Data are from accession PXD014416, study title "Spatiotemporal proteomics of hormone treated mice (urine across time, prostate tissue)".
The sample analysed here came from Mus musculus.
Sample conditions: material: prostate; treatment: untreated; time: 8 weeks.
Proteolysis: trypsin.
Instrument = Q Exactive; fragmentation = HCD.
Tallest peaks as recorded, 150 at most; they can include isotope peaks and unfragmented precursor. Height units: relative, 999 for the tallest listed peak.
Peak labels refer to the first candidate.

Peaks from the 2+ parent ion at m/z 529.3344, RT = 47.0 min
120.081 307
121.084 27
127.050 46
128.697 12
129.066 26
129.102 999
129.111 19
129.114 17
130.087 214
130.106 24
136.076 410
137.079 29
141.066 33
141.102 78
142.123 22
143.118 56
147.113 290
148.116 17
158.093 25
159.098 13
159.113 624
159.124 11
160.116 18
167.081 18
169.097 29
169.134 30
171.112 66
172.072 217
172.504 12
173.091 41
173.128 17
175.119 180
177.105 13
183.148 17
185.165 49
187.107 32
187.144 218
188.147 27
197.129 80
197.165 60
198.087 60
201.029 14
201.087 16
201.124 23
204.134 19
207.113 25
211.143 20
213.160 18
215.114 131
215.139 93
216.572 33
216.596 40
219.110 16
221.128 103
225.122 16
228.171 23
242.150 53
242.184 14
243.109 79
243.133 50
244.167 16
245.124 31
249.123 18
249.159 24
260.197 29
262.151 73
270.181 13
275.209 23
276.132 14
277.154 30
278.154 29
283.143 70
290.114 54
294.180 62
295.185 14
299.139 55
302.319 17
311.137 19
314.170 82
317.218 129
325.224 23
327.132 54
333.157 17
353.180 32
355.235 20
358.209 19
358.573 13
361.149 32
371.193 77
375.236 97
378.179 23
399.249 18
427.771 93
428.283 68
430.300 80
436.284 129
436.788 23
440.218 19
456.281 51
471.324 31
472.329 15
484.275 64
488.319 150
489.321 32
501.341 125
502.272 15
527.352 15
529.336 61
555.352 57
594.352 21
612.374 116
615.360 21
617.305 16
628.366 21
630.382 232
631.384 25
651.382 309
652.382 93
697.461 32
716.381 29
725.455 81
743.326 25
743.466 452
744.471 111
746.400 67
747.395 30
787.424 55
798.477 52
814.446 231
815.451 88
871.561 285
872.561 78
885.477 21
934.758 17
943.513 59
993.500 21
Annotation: 147.113 = y1 +K; 260.197 = y2 +I; 317.218 = y3 +G; 430.300 = y4 +L; 501.341 = y5 +A; 630.382 = y6 +E; 743.466 = y7 +L; 871.561 = y8 +K; 436.284 = y8++; 187.107 = b2 +SV; 428.283 = b4 +KL; 628.366 = b6 +EA; 798.477 = b8 +LG; 456.281 = b9++ +I; 129.102 = y1-H2O; 130.087 = y1-NH3; 242.184 = y2-H2O; 612.374 = y6-H2O; 725.455 = y7-H2O; 427.771 = y8-NH3++; 169.097 = b2-H2O; 159.113 = a2; 529.336 = precursor++; 242.150 = int ALG; 314.170 = int LEA; 355.235 = int ALGI; 371.193 = int EALG; 148.116 = y1 isotope; 160.116 = a2 isotope; 436.788 = y8++ isotope; 631.384 = y6 isotope; 744.471 = y7 isotope; 872.561 = y8 isotope
Leading candidate: SVKLEALGIK (secure)
Modified residues: none
Calculated monoisotopic mass: 1056.6543 Da
Matched intensity: 47%
Backbone bonds with an ion: 8 of 9
Protein: Mucin-2 (Fcgbpl1, E9PVG8)
Location: 506-515
Observed mass: 1056.654 Da
Residues whose order the peaks leave open: S1-V2